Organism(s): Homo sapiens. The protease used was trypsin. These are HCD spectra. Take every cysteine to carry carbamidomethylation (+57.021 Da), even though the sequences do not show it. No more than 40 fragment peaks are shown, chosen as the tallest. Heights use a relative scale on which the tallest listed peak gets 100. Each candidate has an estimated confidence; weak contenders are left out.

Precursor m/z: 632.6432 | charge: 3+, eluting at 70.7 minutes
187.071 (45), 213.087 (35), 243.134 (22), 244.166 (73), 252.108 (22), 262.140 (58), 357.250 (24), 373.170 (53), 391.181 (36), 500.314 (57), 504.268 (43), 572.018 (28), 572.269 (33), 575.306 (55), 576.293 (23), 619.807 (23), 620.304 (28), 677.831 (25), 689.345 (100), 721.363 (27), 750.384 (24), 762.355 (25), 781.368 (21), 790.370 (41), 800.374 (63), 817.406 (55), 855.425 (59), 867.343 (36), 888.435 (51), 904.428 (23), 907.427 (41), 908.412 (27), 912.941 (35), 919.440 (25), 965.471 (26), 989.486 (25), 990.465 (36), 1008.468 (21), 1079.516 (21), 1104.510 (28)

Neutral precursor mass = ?
From (m/z − 1.00728) × 3 we get 1894.908 Da.

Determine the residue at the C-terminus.
It is lysine (K).

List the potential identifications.
ADLQNHLDTAQNALQ(+0.98)DK 0.99

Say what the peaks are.
187.071,b2
243.134,int. LQ(+0.98)
252.108,int. NH
262.140,y2
373.170,y3-H2O
391.181,y3
504.268,y4
575.306,y5
677.831,y12++
689.345,y6
790.370,y14-NH3++
800.374,y7-NH3
817.406,y7
855.425,y15++
888.435,y8
904.428,y16-NH3++
907.427,b8
912.941,y16++
989.486,y9
990.465,b9-H2O
1008.468,b9
1079.516,b10
1104.510,y10

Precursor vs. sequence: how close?
Taking 632.6413 as the calculated m/z, the error equals +3.0 ppm.

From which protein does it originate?
Early endosome antigen 1 (EEA1, Q15075), residues 663 to 679.